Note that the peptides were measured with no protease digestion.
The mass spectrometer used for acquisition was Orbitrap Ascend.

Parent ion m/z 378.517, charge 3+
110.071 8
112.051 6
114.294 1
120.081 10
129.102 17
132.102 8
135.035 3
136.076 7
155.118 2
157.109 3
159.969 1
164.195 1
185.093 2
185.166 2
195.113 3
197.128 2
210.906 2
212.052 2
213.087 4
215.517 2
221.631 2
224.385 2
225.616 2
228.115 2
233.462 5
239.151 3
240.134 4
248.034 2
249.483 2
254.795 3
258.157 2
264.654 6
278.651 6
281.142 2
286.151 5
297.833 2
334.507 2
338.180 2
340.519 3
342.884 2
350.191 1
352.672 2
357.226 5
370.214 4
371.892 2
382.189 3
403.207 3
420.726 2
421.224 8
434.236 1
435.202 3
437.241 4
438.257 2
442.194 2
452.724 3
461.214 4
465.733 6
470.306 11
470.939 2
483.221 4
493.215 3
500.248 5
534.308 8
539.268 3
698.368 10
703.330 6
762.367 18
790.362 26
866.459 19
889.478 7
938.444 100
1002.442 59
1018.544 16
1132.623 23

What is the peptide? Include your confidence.
RERNM[Oxidation]SPDL
Est. probability: 99%

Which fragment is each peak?
m/z 132.102: y1
m/z 221.631: b3++
m/z 258.157: a2
m/z 278.651: b4++
m/z 286.151: b2
m/z 435.202: b7-H2O++
m/z 493.215: b8-NH3++
m/z 539.268: b4-NH3
m/z 703.330: b5
m/z 762.367: a6
m/z 790.362: b6
m/z 938.444: b8-CH4SO
m/z 1002.442: b8

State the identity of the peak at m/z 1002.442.
Peak at m/z 1002.442, assigned b8: the first 8 residues (RERNMSPD), charge 1+.

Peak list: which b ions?
b2, b3, b4, b5, b6 and b8.

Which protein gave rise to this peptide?
Gamma-adducin (ADD3, Q9UEY8), residues 37 to 45.